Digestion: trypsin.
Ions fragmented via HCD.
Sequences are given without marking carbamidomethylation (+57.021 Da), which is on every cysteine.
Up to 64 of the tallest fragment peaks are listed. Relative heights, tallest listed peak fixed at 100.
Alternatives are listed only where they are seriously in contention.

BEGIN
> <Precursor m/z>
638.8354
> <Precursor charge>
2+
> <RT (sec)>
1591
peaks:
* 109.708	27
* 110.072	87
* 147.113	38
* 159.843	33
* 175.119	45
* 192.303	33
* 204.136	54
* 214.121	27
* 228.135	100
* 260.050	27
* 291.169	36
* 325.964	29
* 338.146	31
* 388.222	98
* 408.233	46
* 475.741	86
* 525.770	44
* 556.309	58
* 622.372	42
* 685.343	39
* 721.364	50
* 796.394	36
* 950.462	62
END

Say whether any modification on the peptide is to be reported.
None.

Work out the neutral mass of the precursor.
It comes to 1275.656 Da, via (m/z − 1.00728) × 2.

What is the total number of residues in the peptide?
Peptide length = 13 residues.

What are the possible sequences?
- GAVVHQEPAPSGK (99%)

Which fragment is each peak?
228.135: b3, 388.222: y4, 110.072: immonium H, 475.741: y9^2+, 950.462: y9, 556.309: y6, 204.136: y2, 721.364: b7, 685.343: y7, 147.113: y1, 796.394: y8-NH3, 291.169: y3

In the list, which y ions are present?
y1, y2, y3, y4, y6, y7 and y9.

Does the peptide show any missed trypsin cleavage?
No site was missed.

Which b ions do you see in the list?
b3 and b7.

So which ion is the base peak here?
You are looking at b3 at m/z 228.135, which corresponds to the first 3 residues (GAV), charge 1+.